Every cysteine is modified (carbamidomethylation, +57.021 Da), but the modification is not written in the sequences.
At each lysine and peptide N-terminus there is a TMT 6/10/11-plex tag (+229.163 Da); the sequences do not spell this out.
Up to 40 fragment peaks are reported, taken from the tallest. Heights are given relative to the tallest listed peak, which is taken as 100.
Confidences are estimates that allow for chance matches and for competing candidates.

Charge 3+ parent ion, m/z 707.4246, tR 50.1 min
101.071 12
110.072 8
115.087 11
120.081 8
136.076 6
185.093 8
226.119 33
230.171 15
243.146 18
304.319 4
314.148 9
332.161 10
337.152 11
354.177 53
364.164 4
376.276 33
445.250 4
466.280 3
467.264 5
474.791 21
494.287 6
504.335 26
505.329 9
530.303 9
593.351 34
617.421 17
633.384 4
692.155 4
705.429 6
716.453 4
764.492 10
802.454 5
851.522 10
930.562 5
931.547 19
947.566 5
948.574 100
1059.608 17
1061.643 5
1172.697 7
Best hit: YTVLPQQIPSFLQK (prob. 99%)
Modifications: only the fixed ones | Elemental formula: C95[13C]8H164N20[15N]2O25 | Precursor mass error: +3.4 ppm | Matched intensity: 80% | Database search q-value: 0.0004 | Stretches of unproven order: Y1-T2, L4-Q6
Ions assigned: y(1) 376.276, y(2) 504.335, y(3) 617.421, y(4) 764.492, y(5) 851.522, y(6) 948.574, y(6)++ 474.791, b(2) 494.287, b(3) 593.351, b(6) 931.547, b(7) 1059.608, b(8) 1172.697, y(6)-H2O 930.562, int(PS) 185.093, int(PQ) 226.119, int(PSF-H2O) 314.148, int(PSF) 332.161, int(PQQ) 354.177, int(LPQQ) 467.264, imm(Q) 101.071, imm(F) 120.081, imm(Y) 136.076, tag ion 230.171

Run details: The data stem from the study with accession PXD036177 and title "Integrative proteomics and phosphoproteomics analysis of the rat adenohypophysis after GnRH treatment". Source organism: Rattus norvegicus. Conditions of this sample: material: adenohypophysis; multiplexed conditions: negative control and GnRH (gonadorelin) treated. The enzyme used for digestion was trypsin. Fragmentation by HCD; spectra measured on Q Exactive HF.